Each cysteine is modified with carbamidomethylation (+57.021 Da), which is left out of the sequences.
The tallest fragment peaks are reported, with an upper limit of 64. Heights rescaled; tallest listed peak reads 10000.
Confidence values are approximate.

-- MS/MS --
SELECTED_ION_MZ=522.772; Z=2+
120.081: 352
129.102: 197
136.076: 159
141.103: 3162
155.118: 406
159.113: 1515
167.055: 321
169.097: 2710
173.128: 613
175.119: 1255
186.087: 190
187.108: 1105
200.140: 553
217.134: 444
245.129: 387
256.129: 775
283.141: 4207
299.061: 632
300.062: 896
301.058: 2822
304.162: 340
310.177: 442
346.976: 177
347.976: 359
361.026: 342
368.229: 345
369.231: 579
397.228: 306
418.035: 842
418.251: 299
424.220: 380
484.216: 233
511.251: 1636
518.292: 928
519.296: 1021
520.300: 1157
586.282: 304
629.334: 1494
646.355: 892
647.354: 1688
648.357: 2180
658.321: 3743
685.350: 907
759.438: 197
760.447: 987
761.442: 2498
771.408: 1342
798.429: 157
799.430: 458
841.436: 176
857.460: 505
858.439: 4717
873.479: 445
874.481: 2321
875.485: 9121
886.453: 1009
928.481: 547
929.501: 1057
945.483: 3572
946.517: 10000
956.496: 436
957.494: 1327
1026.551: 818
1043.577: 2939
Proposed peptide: VSSLFSNYK
Posterior probability: 99%
Molecular formula: C48H73N11O15
Theoretical neutral mass: 1043.5288 Da
Intensity explained: 22%
Bond coverage: 6 of 8
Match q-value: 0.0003
Species: Trichoplusia ni
Order not shown by the fragments: V1-S2, Y8-K9
Ions assigned: 120.081: immonium F | 129.102: y1-H2O+ | 136.076: immonium Y | 159.113: a2+ | 169.097: b2-H2O+ | 187.108: b2+ | 256.129: y4++ | 310.177: y2+ | 424.220: y3+ | 511.251: y4+ | 658.321: y5+ | 771.408: y6+ | 858.439: y7+

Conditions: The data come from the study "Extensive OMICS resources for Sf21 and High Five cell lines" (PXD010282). Organisms in this study: Spodoptera frugiperda and Trichoplusia ni. Recorded for this sample: strain: High Five; material: cells; extract: tryptic peptides, high pH reversed-phase prefractionated; method: MaxQuant Andromeda peak list, HCD FTMS. Proteins were digested with trypsin. Charge deconvolution was applied to those fragments whose charge was readable.